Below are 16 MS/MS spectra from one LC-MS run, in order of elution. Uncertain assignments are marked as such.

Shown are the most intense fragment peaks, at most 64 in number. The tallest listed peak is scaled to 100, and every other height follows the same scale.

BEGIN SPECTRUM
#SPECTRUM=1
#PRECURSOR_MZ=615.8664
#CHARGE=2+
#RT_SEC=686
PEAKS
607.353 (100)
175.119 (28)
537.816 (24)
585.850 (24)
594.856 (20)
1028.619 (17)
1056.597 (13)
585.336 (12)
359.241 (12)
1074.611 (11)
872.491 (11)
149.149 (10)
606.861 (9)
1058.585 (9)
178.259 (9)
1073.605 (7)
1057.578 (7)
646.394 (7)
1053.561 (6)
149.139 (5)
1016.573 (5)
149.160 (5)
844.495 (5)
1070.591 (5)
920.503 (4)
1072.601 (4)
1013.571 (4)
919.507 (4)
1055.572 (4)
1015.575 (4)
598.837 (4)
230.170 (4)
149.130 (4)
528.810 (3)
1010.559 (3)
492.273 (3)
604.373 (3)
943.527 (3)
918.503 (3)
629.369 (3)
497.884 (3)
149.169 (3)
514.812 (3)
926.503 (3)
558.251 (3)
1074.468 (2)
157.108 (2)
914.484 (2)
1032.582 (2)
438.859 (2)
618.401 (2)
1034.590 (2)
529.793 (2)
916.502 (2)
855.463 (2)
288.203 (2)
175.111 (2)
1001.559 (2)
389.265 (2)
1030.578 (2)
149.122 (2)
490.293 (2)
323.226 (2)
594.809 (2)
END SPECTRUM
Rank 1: (+304.21)-GQRPEAIR (prob. 98%)
Precursor mass error: +1.4 ppm | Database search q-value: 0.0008 | Observed mass: 1229.718 Da
Matched peaks:
* 175.119 = y1
* 288.203 = y2
* 359.241 = y3
* 585.336 = y5
* 490.293 = b2
* 646.394 = b3
* 872.491 = b5
* 943.527 = b6
* 528.810 = b7^2+
* 157.108 = y1-H2O
* 629.369 = b3-NH3
* 855.463 = b5-NH3
* 926.503 = b6-NH3
* 618.401 = a3
* 844.495 = a5
* 606.861 = precursor-H2O^2+
* 607.353 = precursor-NH3^2+

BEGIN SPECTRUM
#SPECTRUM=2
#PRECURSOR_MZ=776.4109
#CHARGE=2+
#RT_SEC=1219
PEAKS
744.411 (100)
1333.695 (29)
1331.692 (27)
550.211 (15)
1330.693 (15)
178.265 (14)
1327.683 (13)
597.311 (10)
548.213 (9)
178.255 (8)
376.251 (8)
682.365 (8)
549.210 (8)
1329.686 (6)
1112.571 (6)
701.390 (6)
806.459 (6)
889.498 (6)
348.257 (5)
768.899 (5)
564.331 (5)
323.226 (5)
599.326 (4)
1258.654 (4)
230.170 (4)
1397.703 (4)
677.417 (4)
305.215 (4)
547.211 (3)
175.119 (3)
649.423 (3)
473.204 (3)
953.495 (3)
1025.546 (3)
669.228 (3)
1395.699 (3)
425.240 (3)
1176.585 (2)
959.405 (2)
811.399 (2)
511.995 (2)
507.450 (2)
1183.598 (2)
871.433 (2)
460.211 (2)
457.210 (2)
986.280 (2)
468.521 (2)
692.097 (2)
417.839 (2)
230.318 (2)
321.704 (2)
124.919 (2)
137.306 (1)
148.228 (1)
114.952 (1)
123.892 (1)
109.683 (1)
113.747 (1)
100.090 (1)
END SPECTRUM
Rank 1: (+304.21)-ASTIEM(+15.99)PQQAR (prob. 90%)
Precursor mass error: +1.6 ppm | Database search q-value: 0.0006 | Observed mass: 1550.807 Da
Matched peaks:
* 175.119 = y1
* 599.326 = y5
* 376.251 = b1
* 564.331 = b3
* 677.417 = b4
* 806.459 = b5
* 953.495 = b6
* 682.365 = y6-CH4SO
* 1112.571 = y10-CH4SO
* 889.498 = b6-CH4SO
* 348.257 = a1
* 649.423 = a4
* 744.411 = precursor-CH4SO^2+
* 305.215 = cleaved tag

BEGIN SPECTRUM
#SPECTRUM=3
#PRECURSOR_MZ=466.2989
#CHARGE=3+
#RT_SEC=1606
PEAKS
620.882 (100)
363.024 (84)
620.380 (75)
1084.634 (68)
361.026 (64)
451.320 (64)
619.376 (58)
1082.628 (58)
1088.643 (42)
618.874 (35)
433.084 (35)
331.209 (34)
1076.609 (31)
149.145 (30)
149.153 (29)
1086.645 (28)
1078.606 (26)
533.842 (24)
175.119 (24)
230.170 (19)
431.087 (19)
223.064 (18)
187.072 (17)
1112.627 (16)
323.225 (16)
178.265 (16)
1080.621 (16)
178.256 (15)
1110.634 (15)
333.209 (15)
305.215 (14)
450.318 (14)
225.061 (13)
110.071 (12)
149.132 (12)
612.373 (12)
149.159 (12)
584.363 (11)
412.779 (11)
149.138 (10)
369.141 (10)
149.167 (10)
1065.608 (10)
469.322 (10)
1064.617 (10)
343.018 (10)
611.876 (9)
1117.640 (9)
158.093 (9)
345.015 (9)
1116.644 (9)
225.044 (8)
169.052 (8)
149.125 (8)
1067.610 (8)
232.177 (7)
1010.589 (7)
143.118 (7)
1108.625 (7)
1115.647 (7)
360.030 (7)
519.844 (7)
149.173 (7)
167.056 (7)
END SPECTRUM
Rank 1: (+304.21)-SK(+304.21)LEVGR (prob. 90%)
Precursor mass error: +3.8 ppm | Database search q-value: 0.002 | Observed mass: 1395.875 Da
Matched peaks:
* 175.119 = y1
* 331.209 = y3
* 412.779 = b2^2+
* 469.322 = b3^2+
* 533.842 = b4^2+
* 158.093 = y1-NH3
* 305.215 = cleaved tag

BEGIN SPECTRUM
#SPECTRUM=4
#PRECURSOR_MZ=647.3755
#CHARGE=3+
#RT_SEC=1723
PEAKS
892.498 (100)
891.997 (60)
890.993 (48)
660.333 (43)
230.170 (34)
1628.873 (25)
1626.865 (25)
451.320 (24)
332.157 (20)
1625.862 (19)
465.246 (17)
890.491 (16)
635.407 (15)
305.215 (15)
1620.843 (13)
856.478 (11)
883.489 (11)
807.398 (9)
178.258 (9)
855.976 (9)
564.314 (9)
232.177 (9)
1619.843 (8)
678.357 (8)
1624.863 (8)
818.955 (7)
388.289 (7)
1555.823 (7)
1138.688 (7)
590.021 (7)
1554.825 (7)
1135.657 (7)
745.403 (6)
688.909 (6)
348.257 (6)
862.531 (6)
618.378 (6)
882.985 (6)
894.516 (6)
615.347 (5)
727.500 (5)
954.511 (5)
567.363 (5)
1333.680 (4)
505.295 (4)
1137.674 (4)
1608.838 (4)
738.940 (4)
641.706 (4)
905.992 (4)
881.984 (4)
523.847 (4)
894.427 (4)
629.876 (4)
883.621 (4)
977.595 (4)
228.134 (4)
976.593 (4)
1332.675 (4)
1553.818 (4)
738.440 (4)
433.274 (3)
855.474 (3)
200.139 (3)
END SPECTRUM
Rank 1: (+304.21)-C(+57.02)VNESYK(+304.21)K(+304.21) (prob. 90%)
Precursor mass error: +1.4 ppm | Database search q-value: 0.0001 | Observed mass: 1939.105 Da
Matched peaks:
* 451.320 = y1
* 883.621 = y2
* 523.847 = y3^2+
* 567.363 = y4^2+
* 688.909 = y6^2+
* 738.440 = y7^2+
* 465.246 = b1
* 564.314 = b2
* 678.357 = b3
* 807.398 = b4
* 894.427 = b5
* 745.403 = b7^2+
* 641.706 = precursor-NH3^3+
* 305.215 = cleaved tag
* 738.940 = y7^2+ iso1

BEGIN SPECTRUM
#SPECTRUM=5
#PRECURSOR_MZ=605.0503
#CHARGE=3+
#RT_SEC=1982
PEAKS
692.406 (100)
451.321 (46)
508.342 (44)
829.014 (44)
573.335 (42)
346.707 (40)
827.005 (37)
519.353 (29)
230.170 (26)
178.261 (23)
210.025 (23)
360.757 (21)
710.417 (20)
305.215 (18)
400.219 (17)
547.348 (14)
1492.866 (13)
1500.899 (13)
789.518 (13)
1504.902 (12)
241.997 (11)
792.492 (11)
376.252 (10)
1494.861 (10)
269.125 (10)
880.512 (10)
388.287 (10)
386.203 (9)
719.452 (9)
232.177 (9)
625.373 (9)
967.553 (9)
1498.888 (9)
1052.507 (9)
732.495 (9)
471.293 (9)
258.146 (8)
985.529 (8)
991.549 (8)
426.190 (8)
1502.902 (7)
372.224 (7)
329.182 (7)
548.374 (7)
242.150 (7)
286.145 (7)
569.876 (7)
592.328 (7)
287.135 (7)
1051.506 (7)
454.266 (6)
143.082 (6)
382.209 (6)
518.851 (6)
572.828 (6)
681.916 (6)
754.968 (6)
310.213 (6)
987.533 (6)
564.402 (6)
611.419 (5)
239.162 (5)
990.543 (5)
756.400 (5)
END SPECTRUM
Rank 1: (+304.21)-ASEK(+304.21)GPALK(+304.21) (prob. 90%)
Precursor mass error: +0.0 ppm | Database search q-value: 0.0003 | Observed mass: 1812.129 Da
Matched peaks:
* 451.321 = y1
* 564.402 = y2
* 732.495 = y4
* 789.518 = y5
* 611.419 = y6^2+
* 719.452 = y8^2+
* 376.252 = b1
* 592.328 = b3
* 625.373 = b7^2+
* 681.916 = b8^2+
* 305.215 = cleaved tag

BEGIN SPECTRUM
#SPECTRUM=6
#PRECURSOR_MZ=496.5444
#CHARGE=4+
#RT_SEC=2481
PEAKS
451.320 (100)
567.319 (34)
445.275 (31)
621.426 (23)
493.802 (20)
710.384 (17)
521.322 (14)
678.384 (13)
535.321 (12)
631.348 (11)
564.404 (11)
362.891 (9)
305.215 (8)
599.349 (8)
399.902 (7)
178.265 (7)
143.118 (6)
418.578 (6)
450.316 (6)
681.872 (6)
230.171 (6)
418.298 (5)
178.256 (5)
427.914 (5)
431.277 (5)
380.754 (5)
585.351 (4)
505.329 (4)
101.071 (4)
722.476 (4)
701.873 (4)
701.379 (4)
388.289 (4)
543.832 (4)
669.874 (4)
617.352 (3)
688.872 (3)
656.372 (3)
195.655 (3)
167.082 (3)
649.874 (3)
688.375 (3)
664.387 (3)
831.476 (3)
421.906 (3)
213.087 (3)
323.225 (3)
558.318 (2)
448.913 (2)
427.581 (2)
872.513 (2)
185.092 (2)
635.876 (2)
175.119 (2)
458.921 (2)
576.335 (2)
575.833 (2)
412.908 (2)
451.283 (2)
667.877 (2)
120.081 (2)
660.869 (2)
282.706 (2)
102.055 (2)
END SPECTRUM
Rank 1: (+304.21)-ISVREPM(+15.99)QTGIK(+304.21) (prob. 99%)
Precursor mass error: +0.3 ppm | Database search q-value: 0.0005 | Observed mass: 1982.148 Da
Matched peaks:
* 451.320 = y1
* 564.404 = y2
* 282.706 = y2^2+
* 621.426 = y3
* 722.476 = y4
* 418.298 = b1
* 505.329 = b2
* 380.754 = b4^2+
* 445.275 = b5^2+
* 493.802 = b6^2+
* 567.319 = b7^2+
* 631.348 = b8^2+
* 681.872 = b9^2+
* 710.384 = b10^2+
* 872.513 = b5-NH3
* 558.318 = b7-H2O^2+
* 701.379 = b10-H2O^2+
* 701.873 = b10-NH3^2+
* 101.071 = immonium Q
* 102.055 = immonium E
* 305.215 = cleaved tag

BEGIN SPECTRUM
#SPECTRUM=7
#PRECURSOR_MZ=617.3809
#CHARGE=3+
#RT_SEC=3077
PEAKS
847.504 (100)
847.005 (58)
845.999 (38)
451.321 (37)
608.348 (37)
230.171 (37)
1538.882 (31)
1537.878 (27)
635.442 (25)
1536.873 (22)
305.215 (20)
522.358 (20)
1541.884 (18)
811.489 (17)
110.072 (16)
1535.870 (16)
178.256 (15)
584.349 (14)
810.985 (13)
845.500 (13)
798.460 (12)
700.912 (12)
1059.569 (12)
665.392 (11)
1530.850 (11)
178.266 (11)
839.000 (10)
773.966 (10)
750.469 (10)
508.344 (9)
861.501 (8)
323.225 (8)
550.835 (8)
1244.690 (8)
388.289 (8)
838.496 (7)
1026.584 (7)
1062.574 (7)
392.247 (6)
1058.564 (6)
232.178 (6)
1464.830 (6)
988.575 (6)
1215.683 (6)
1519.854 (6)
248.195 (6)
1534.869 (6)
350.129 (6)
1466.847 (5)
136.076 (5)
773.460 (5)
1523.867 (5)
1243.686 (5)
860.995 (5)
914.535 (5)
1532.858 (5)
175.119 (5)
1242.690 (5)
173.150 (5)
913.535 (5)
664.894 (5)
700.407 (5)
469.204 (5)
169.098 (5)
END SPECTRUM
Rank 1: (+304.21)-SK(+304.21)FEDLAK(+304.21) (prob. 99%)
Precursor mass error: +4.2 ppm | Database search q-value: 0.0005 | Observed mass: 1849.121 Da
Matched peaks:
* 451.321 = y1
* 522.358 = y2
* 635.442 = y3
* 750.469 = y4
* 1026.584 = y6
* 392.247 = b1
* 550.835 = b4^2+
* 1215.683 = b5
* 608.348 = b5^2+
* 664.894 = b6^2+
* 700.407 = b7^2+
* 861.501 = y5-H2O
* 305.215 = cleaved tag

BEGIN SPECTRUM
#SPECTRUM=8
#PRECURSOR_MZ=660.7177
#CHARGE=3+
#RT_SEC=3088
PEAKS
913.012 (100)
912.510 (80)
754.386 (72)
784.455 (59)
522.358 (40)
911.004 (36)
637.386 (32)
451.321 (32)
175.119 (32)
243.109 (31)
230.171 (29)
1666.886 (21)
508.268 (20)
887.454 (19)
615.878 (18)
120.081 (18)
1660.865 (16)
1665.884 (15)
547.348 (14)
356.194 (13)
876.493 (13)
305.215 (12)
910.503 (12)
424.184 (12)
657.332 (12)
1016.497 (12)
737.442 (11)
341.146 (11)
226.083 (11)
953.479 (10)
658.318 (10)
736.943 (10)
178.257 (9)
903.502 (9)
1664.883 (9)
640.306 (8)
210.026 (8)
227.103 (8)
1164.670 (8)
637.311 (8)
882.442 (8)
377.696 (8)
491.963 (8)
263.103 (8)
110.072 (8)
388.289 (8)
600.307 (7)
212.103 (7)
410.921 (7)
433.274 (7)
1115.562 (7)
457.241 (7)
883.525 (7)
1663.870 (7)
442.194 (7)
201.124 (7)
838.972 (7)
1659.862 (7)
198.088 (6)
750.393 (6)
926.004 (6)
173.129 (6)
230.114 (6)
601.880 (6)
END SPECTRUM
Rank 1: (+304.21)-QK(+304.21)VEHIEWFR (prob. 99%)
Precursor mass error: +3.8 ppm | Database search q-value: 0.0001 | Observed mass: 1979.131 Da
Matched peaks:
* 175.119 = y1
* 508.268 = y3
* 637.311 = y4
* 750.393 = y5
* 887.454 = y6
* 1016.497 = y7
* 1115.562 = y8
* 433.274 = b1
* 547.348 = b4^2+
* 615.878 = b5^2+
* 736.943 = b7^2+
* 110.072 = immonium H
* 120.081 = immonium F
* 305.215 = cleaved tag
* 737.442 = b7^2+ iso1

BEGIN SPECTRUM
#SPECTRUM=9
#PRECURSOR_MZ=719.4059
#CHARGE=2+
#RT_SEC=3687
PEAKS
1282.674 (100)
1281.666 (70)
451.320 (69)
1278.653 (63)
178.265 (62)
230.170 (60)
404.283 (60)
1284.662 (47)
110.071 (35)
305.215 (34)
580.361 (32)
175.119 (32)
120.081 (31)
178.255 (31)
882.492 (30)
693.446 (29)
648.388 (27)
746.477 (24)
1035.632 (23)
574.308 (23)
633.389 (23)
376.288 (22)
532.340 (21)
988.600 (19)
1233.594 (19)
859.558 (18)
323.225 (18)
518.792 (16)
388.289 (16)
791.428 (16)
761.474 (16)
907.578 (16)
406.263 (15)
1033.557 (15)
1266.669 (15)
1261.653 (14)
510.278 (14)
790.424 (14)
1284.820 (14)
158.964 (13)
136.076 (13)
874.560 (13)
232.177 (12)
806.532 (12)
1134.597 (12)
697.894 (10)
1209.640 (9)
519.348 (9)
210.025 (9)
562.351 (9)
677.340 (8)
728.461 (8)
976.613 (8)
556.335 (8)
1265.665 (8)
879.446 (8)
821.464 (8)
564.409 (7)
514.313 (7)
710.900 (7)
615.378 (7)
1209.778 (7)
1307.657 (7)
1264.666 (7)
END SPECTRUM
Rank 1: (+304.21)-TLELLTQC(+57.02)R (prob. 90%)
Precursor mass error: -0.7 ppm | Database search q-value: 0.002 | Observed mass: 1436.797 Da
Matched peaks:
* 175.119 = y1
* 677.340 = y5
* 790.424 = y6
* 406.263 = b1
* 519.348 = b2
* 648.388 = b3
* 761.474 = b4
* 874.560 = b5
* 710.900 = precursor-NH3^2+
* 305.215 = cleaved tag

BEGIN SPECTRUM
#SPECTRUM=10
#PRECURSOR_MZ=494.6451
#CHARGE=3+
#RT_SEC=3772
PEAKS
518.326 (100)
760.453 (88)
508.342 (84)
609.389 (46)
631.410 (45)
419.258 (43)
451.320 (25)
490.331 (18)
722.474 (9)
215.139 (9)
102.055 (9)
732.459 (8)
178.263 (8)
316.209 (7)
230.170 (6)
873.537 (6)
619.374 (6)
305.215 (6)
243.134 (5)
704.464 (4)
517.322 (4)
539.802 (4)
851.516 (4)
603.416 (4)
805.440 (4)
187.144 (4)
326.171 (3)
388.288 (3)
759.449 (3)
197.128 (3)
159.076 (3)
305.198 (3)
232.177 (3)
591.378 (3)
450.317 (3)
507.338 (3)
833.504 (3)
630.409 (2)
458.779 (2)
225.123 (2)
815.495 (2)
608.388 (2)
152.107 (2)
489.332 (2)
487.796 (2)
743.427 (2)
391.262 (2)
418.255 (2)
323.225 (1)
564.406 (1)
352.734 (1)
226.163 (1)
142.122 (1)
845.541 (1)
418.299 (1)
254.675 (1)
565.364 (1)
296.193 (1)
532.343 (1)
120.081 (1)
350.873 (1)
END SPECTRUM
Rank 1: (+304.21)-NVLELTGK(+304.21) (prob. 99%)
Precursor mass error: +1.6 ppm | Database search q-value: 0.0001 | Observed mass: 1480.913 Da
Matched peaks:
* 451.320 = y1
* 226.163 = y1^2+
* 508.342 = y2
* 254.675 = y2^2+
* 609.389 = y3
* 305.198 = y3^2+
* 722.474 = y4
* 851.516 = y5
* 532.343 = y7^2+
* 419.258 = b1
* 518.326 = b2
* 631.410 = b3
* 760.453 = b4
* 873.537 = b5
* 591.378 = y3-H2O
* 296.193 = y3-H2O^2+
* 704.464 = y4-H2O
* 352.734 = y4-H2O^2+
* 833.504 = y5-H2O
* 743.427 = b4-NH3
* 391.262 = a1
* 490.331 = a2
* 603.416 = a3
* 732.459 = a4
* 845.541 = a5
* 159.076 = internal TG
* 187.144 = internal LT-CO
* 197.128 = internal LT-H2O
* 215.139 = internal LT
* 225.123 = internal LE-H2O
* 243.134 = internal LE
* 102.055 = immonium E
* 305.215 = cleaved tag

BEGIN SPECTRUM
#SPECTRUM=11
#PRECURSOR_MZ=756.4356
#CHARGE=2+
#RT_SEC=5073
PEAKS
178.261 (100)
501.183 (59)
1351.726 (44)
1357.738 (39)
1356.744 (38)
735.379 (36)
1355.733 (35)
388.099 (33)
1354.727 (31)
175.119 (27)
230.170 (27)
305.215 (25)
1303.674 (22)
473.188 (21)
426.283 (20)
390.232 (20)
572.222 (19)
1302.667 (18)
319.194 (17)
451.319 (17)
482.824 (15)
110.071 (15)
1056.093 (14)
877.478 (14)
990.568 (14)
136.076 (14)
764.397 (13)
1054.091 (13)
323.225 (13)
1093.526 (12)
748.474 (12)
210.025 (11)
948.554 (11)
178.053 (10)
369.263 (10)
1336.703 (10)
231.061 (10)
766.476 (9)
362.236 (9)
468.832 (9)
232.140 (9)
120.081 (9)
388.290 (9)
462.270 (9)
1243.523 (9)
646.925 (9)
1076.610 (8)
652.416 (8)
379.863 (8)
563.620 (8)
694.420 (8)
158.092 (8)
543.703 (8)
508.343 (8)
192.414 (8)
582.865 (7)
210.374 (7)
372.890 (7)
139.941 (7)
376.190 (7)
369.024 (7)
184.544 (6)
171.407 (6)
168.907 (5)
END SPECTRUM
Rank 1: (+304.21)-MQAELLYALR (prob. 90%)
Precursor mass error: +4.2 ppm | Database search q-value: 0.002 | Observed mass: 1510.857 Da
Matched peaks:
* 175.119 = y1
* 748.474 = y6
* 948.554 = y8
* 1076.610 = y9
* 764.397 = b4
* 877.478 = b5
* 990.568 = b6
* 158.092 = y1-NH3
* 136.076 = immonium Y
* 305.215 = cleaved tag

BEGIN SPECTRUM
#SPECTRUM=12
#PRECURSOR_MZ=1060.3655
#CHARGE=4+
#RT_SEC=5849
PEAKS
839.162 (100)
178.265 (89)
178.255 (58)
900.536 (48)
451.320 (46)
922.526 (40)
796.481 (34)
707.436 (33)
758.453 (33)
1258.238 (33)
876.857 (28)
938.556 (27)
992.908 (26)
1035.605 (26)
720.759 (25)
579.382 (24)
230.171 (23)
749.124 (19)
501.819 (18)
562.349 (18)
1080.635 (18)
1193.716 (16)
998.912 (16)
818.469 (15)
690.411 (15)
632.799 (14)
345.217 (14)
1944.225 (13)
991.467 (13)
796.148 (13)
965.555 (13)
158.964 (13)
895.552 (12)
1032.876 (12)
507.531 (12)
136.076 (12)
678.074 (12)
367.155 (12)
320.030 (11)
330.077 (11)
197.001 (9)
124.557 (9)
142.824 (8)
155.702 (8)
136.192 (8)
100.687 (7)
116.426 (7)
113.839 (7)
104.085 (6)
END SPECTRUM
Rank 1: (+304.21)-QK(+304.21)HPEK(+304.21)EIEQLIELANYQVLSQQQK(+304.21) (prob. 99%)
Precursor mass error: +2.6 ppm | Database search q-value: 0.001 | Observed mass: 4237.433 Da
Matched peaks:
* 451.320 = y1
* 579.382 = y2
* 707.436 = y3
* 922.526 = y5
* 1035.605 = y6
* 501.819 = b3^2+
* 895.552 = b7^2+
* 678.074 = b9^3+
* 1080.635 = b10^2+
* 720.759 = b10^3+
* 758.453 = b11^3+
* 1193.716 = b12^2+
* 796.148 = b12^3+
* 1258.238 = b13^2+
* 839.162 = b13^3+
* 876.857 = b14^3+
* 900.536 = b15^3+
* 938.556 = b16^3+
* 992.908 = b17^3+
* 562.349 = y2-NH3
* 690.411 = y3-NH3
* 818.469 = y4-NH3
* 136.076 = immonium Y
* 796.481 = b12^3+ iso1

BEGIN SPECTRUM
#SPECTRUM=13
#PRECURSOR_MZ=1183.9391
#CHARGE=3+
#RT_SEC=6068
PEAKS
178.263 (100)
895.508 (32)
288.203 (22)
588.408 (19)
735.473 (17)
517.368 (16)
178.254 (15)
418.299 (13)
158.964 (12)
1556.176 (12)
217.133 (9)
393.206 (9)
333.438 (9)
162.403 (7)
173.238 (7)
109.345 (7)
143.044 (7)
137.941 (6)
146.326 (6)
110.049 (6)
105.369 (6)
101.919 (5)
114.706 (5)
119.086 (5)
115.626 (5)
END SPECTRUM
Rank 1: (+304.21)-LVAFC(+57.02)PFSSSQVALENANAVSEGVVHEDLR (prob. 60%)
Observed mass: 3548.795 Da
Matched peaks:
* 288.203 = y2
* 418.299 = b1
* 517.368 = b2
* 588.408 = b3
* 735.473 = b4
* 895.508 = b5

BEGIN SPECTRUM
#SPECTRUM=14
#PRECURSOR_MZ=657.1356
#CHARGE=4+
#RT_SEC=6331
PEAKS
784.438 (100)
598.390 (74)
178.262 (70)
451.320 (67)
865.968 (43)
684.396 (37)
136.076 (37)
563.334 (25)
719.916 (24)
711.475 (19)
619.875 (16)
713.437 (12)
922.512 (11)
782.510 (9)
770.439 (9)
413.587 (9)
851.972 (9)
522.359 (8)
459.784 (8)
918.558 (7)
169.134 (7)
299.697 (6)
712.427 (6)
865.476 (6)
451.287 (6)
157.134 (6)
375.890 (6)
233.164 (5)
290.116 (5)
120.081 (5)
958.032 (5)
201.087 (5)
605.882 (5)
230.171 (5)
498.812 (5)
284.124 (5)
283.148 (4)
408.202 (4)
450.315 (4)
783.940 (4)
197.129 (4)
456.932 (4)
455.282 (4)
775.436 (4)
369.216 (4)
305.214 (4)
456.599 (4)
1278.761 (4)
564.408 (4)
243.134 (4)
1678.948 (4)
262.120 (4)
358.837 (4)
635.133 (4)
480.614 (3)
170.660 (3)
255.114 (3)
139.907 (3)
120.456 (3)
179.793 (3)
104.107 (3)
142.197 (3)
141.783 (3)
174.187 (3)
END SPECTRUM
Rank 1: (+304.21)-MK(+304.21)QELEAEYLAIFK(+304.21) (prob. 99%)
Precursor mass error: +2.4 ppm | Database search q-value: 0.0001 | Observed mass: 2624.513 Da
Matched peaks:
* 451.320 = y1
* 598.390 = y2
* 299.697 = y2^2+
* 711.475 = y3
* 782.510 = y4
* 498.812 = b3^2+
* 563.334 = b4^2+
* 619.875 = b5^2+
* 684.396 = b6^2+
* 719.916 = b7^2+
* 784.438 = b8^2+
* 865.968 = b9^2+
* 922.512 = b10^2+
* 958.032 = b11^2+
* 775.436 = b8-H2O^2+
* 201.087 = internal EA
* 243.134 = internal EL
* 120.081 = immonium F
* 136.076 = immonium Y
* 305.214 = cleaved tag

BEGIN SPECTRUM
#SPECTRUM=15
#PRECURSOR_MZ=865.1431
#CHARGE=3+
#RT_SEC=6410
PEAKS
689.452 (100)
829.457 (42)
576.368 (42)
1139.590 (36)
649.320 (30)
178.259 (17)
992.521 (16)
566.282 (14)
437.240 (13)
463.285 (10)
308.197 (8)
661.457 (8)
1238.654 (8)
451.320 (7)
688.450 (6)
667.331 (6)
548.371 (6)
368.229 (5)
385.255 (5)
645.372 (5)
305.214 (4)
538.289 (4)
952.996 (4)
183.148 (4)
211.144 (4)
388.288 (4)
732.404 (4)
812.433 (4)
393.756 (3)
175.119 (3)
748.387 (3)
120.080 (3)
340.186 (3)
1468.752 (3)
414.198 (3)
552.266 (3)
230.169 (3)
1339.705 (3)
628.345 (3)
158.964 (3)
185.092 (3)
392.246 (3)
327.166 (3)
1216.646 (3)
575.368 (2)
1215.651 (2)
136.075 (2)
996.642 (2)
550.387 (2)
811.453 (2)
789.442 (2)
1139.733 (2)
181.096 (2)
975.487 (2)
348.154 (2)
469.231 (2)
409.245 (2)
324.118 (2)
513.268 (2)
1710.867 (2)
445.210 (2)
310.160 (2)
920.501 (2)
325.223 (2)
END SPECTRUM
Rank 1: (+304.21)-SALIPPLEETVFYPSPYPIR (prob. 90%)
Precursor mass error: -3.4 ppm | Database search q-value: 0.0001 | Observed mass: 2592.407 Da
Matched peaks:
* 175.119 = y1
* 385.255 = y3
* 645.372 = y5
* 732.404 = y6
* 829.457 = y7
* 992.521 = y8
* 1139.590 = y9
* 1238.654 = y10
* 1339.705 = y11
* 1468.752 = y12
* 1710.867 = y14
* 952.996 = y16^2+
* 392.246 = b1
* 463.285 = b2
* 576.368 = b3
* 689.452 = b4
* 996.642 = b7
* 368.229 = y3-NH3
* 628.345 = y5-NH3
* 811.453 = y7-H2O
* 812.433 = y7-NH3
* 975.487 = y8-NH3
* 548.371 = a3
* 661.457 = a4
* 183.148 = internal IP-CO
* 185.092 = internal PS
* 211.144 = internal IP
* 308.197 = internal IPP
* 340.186 = internal PLE
* 348.154 = internal YPS
* 437.240 = internal PPLE
* 445.210 = internal YPSP
* 469.231 = internal PLEE
* 566.282 = internal PPLEE
* 667.331 = internal PPLEET
* 120.080 = immonium F
* 136.075 = immonium Y
* 305.214 = cleaved tag

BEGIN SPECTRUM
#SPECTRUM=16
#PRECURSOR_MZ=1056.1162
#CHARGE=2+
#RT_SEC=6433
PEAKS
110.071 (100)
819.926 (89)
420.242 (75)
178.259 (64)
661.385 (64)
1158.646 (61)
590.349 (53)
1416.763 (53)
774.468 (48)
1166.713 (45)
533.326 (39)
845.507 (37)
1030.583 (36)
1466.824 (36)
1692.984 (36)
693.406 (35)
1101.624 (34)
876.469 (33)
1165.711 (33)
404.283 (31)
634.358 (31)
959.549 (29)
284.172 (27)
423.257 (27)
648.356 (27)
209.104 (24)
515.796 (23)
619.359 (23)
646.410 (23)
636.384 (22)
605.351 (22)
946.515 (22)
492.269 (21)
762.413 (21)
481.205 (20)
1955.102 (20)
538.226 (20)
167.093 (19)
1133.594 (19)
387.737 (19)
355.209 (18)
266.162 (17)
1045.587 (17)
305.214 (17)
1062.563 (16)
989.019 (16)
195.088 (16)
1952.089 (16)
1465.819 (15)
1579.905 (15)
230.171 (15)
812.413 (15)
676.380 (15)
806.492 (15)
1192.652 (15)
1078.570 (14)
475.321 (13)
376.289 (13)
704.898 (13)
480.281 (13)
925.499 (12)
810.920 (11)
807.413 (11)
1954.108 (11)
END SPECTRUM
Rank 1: (+304.21)-DLLGQDVFLIGPPGPLR (prob. 99%)
Precursor mass error: +3.2 ppm | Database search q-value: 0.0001 | Observed mass: 2110.218 Da
Matched peaks:
* 636.384 = y6
* 693.406 = y7
* 806.492 = y8
* 1165.711 = y11
* 704.898 = y13^2+
* 1465.819 = y14
* 420.242 = b1
* 533.326 = b2
* 646.410 = b3
* 946.515 = b6
* 1045.587 = b7
* 1192.652 = b8
* 619.359 = y6-NH3
* 676.380 = y7-NH3
* 305.214 = cleaved tag
* 1166.713 = y11 iso1

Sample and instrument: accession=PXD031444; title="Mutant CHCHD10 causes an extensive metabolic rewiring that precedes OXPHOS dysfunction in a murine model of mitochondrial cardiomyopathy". The origin of the sample is Mus musculus. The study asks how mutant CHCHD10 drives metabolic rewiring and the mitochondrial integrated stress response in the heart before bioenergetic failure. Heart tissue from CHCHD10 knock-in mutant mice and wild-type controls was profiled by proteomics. Experimental condition: material: heart. Digestion of the proteins employed trypsin. Instrument = Orbitrap Fusion Lumos; fragmentation = HCD.